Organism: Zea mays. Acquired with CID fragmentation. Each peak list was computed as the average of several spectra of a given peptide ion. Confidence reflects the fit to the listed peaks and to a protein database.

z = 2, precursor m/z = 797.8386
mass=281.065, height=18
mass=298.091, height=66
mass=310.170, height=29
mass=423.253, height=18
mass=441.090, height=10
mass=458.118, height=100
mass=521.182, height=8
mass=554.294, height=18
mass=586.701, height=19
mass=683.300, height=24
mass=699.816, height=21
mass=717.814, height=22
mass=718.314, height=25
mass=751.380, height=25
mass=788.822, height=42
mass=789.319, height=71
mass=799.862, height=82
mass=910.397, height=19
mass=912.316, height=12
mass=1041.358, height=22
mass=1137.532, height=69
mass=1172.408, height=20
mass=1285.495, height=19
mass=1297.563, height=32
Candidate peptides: {"C(+57.02)HC(+57.02)PEDIEMIYK": "99%"}
Mods: carbamidomethylation on C1 and carbamidomethylation on C3 | Calculated monoisotopic mass: 1593.6626 Da | Order not fixed by the main ion series: P4-I7, Y11-K12
Interpreted peaks:
310.170: y2
423.253: y3
554.294: y4
1137.532: y9
1297.563: y10
717.814: y11²⁺
298.091: b2
458.118: b3
912.316: b7
1041.358: b8
521.182: b8²⁺
1172.408: b9
586.701: b9²⁺
1285.495: b10
788.822: prec-H2O²⁺
789.319: prec-NH3²⁺
718.314: y11²⁺ M+1